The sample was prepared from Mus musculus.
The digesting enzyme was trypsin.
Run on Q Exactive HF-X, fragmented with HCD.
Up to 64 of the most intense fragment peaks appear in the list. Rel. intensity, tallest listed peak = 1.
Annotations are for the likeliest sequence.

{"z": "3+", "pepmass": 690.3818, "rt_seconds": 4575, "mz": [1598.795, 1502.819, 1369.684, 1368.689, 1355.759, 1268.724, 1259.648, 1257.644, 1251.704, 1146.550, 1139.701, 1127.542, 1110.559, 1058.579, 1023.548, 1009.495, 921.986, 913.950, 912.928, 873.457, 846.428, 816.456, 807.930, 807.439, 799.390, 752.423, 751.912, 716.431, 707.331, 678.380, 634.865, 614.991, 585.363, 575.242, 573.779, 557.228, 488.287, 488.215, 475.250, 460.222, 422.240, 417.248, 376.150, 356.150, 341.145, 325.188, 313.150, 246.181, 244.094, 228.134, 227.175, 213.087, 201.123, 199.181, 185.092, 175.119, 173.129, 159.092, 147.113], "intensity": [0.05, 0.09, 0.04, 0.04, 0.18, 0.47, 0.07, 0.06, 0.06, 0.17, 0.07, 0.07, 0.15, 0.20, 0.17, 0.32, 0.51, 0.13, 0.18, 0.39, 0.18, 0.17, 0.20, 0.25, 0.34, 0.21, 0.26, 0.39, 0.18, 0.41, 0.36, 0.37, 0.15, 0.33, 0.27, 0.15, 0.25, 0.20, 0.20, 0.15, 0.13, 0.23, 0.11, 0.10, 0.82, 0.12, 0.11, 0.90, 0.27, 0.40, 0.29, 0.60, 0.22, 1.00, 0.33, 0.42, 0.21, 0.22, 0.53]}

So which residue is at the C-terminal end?
The residue is lysine (K).

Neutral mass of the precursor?
Multiplying (m/z − 1.00728) by 3 gives a neutral mass of 2068.124 Da.

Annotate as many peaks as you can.
y1 +K (147.113); y2 +V (246.181); y4 +ND (475.250); y6 +LK (716.431); y9 +NEV (1058.579); y11 +PL (1268.724); y11++ (634.865); y12 +S (1355.759); y12++ (678.380); y13 +F (1502.819); y13++ (751.912); y15++ +DQ (873.457); y16++ +P (921.986); y16+++ (614.991); b2 +IL (227.175); y11-NH3 (1251.704); y14-NH3++ (807.439); a2 (199.181); int SP (185.092); int PD (213.087); int LN (228.134); int DQ (244.094); int PLN (325.188); int PDQ (341.145); int QFSP (460.222); int PDQF (488.215); int PDQFS (575.242)

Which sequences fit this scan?
ILPDQFSPLNEVLKNDVK - 99%